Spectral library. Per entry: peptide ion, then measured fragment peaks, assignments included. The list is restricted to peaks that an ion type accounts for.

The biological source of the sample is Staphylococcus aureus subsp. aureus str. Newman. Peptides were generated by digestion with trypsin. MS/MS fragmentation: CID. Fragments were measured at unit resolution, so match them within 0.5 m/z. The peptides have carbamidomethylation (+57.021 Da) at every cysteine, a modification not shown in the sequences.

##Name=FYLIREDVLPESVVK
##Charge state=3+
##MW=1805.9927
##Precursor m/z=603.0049
m/z (Th), rel_int, assignment
283.15, 169, a2
311.19, 96, b2
329.61, 122, y6(2+)
386.24, 65, y7(2+)
432.43, 30, y4
469.37, 51, b7(2+)
518.72, 123, b8(2+)
561.29, 198, y5
575.38, 173, b9(2+)
636.06, 82, y11(2+)
658.38, 750, y6
659.38, 78, y6 13C
692.49, 199, y12(2+)
749.05, 1000, y13(2+)
753.51, 37, y7-H2O
771.58, 111, y7
772.72, 39, y7 13C
830.50, 70, y14(2+)
937.61, 37, b7
1036.61, 180, b8
1037.62, 28, b8 13C
1149.68, 57, b9
1150.76, 28, b9 13C
Conf.: 99%

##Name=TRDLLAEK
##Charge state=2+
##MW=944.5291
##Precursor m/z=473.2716
m/z (Th), rel_int, assignment
147.06, 134, y1
240.13, 76, b2-H2O
258.10, 250, b2
276.14, 124, y2
347.16, 208, y3
373.17, 211, b3
374.25, 24, b3 13C
460.23, 47, y4
464.11, 331, parent-H2O(2+)
486.30, 41, b4
573.32, 247, y5
574.32, 33, y5 13C
599.32, 363, b5
600.33, 87, b5 13C
642.38, 87, a6
670.39, 794, b6
671.43, 239, b6 13C
688.37, 156, y6
689.50, 43, y6 13C
782.44, 22, b7-NH3
799.42, 1000, b7
800.44, 345, b7 13C
Conf.: 99%

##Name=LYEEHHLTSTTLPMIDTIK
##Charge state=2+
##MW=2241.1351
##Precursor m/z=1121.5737
m/z (Th), rel_int, assignment
476.32, 157, y4
672.37, 141, b5
786.19, 143, y14(2+)
791.49, 103, b6-H2O
809.44, 322, b6
817.47, 1000, y7
818.53, 199, y7 13C
910.22, 107, y16-H2O(2+)
922.54, 247, b7
930.62, 103, y8
974.60, 129, y17-H2O(2+)
983.47, 427, y17(2+)
992.21, 94, b17(2+)
1023.46, 145, b8
1031.70, 160, y9
1219.71, 577, y11
1294.62, 157, b11-H2O
1320.80, 651, y12
1407.79, 488, b12-H2O
1408.73, 290, b12-H2O 13C
1425.80, 908, b12
1426.77, 215, b12 13C
1433.89, 620, y13
1434.86, 112, y13 13C
1570.83, 243, y14
1571.86, 283, y14 13C
1881.93, 190, b16
Conf.: 99%